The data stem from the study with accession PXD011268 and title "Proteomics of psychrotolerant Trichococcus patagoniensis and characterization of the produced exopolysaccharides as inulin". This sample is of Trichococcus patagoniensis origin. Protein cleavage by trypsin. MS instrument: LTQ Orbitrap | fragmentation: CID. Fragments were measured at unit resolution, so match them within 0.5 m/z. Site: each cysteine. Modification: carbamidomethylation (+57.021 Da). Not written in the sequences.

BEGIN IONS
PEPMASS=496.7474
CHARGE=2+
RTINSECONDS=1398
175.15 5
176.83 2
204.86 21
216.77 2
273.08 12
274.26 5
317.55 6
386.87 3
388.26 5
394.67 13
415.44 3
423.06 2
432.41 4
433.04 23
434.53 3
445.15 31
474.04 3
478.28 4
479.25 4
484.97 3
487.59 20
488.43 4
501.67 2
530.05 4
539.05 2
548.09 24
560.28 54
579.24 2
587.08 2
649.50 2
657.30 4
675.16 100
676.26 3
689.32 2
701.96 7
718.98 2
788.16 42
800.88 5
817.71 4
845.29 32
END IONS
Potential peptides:
1. FGLDDGNVR, probability 99%
Modified residues: none; Precursor mass error: +8.0 ppm; Bonds covered: 7 of 8; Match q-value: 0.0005; Protein's organism: Trichococcus patagoniensis; Observed mass: 991.480 Da
Labelled peaks: {"y1": 175.15, "b2": 204.86, "y3": 388.26, "y7++": 394.67, "y8++": 423.06, "b4": 433.04, "y4": 445.15, "parent-H2O++": 487.59, "b5-H2O": 530.05, "b5": 548.09, "y5": 560.28, "b6-H2O": 587.08, "y6-H2O": 657.30, "y6": 675.16, "y6 iso1": 676.26, "y7": 788.16, "y8": 845.29}